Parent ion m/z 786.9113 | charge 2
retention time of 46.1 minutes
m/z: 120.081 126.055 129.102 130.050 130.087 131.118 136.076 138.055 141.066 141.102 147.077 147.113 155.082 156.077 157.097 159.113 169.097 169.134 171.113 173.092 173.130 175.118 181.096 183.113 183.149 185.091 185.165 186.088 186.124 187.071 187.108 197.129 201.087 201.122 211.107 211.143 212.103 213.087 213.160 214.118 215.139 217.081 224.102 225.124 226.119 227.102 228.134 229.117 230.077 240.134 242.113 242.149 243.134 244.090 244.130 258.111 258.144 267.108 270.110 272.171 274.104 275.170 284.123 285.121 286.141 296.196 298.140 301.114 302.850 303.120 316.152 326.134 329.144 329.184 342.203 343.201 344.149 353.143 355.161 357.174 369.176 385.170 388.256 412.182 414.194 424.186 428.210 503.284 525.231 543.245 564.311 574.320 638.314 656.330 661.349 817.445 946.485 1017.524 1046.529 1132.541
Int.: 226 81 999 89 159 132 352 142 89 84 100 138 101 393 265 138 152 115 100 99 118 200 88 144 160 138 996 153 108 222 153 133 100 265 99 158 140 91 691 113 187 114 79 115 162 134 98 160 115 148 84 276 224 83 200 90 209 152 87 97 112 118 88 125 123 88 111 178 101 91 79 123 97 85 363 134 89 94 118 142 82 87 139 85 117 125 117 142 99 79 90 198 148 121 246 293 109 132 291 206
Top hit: VIEVDAEGVSADLQK
Conf.: 0.99
Theoretical neutral mass: 1571.8043 Da
Share of listed intensity explained: 36%
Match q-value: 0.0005
Observed mass: 1571.808 Da
Specificity: one end was not made by the enzyme
Order not fixed by the main ion series: V1-I2, G8-V9
Assigned peaks:
129.102  y1-H2O
130.087  y1-NH3
147.113  y1
185.165  a2
213.160  b2
226.119  internal-GVS-H2O
244.130  internal-GVS
258.111  internal-AEG
258.144  y2-NH3
274.104  internal-SAD
275.170  y2
286.141  internal-VDA
342.203  b3
357.174  internal-DLQ
388.256  y3
503.284  y4
574.320  y5
661.349  y6
817.445  y8
946.485  y9
1017.524  y10
1132.541  y11

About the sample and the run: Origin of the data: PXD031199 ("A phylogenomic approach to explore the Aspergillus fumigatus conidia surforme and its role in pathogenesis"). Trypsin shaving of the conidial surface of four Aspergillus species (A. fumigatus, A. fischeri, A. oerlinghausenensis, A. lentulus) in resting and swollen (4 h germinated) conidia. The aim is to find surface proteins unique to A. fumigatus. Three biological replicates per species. Recorded for this sample: material: conidial surface peptides (trypsin shaving); medium: potato dextrose agar. The digest was prepared with trypsin. Mass spectrometer used: Q Exactive HF.